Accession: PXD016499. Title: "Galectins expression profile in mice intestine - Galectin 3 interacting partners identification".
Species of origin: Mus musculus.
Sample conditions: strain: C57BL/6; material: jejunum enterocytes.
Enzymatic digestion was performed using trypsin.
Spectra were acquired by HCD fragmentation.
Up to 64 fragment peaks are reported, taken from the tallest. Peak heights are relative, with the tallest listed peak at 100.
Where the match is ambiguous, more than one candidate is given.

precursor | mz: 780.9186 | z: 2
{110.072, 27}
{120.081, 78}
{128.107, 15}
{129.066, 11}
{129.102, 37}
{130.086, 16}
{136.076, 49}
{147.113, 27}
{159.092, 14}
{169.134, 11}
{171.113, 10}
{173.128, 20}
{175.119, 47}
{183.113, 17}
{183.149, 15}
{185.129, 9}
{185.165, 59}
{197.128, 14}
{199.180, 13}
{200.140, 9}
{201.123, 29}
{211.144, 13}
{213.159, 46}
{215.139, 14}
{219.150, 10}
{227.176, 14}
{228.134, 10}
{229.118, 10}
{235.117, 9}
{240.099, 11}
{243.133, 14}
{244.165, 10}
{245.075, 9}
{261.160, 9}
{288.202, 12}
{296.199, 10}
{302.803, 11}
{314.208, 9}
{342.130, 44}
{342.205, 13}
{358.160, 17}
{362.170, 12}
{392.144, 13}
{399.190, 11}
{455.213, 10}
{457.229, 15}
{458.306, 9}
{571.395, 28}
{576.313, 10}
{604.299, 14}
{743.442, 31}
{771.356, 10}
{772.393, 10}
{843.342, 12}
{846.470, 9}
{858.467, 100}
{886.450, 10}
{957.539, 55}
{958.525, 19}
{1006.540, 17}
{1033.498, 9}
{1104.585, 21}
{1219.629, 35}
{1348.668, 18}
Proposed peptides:
#1 VLEDFVN[Deamidated]GDLGILR	near certain
Precursor mass error: +2.0 ppm | Explained intensity: 56% | Backbone bonds with an ion: 10 of 13 | Organism: Mus musculus | Neutral mass: 1559.823 Da | Stretches of unproven order: V1-L2, G8-D9, G11-I12
Annotated peaks: 120.081 Imm-F, 171.113 internal LG, 175.119 y1, 185.165 a2, 199.180 internal IL-CO, 201.123 internal DL-CO, 213.159 b2, 215.139 internal LE-CO, 227.176 internal IL, 229.118 internal DL, 243.133 internal LE, 245.075 internal ED, 288.202 y2, 314.208 a3, 342.205 b3, 358.160 internal LED, 362.170 internal DFV, 392.144 internal EDF, 457.229 b4, 458.306 y4, 571.395 y5, 604.299 b5, 743.442 y7, 772.393 precursor-NH3 2+, 858.467 y8, 957.539 y9, 1219.629 y11, 1348.668 y12